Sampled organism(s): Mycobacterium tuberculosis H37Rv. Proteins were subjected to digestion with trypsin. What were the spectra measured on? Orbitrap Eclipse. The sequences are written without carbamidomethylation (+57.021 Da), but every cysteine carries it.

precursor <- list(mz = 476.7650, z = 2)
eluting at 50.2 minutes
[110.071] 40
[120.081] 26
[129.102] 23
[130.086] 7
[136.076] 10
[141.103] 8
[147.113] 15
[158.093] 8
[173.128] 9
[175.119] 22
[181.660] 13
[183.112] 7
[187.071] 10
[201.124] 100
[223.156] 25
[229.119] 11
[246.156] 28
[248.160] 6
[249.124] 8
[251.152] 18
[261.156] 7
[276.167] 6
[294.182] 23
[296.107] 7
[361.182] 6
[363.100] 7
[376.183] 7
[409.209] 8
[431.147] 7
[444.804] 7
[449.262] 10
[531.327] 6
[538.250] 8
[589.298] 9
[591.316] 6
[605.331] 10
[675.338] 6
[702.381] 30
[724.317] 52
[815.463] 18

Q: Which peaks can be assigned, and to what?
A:
mz,ion
175.12,y(1)+
246.16,y(2)+
361.18,y(3)+
589.30,y(5)+
702.38,y(6)+
815.46,y(7)+
251.15,b(2)+
158.09,y(1)-NH3+
223.16,a(2)+
110.07,imm H

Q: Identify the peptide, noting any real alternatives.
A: HLLLDDAR
Probability: 99%
Also possible: -

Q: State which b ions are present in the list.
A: b2.

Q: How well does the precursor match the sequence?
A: The mass error is +1.7 ppm, as the calculated m/z is 476.7642.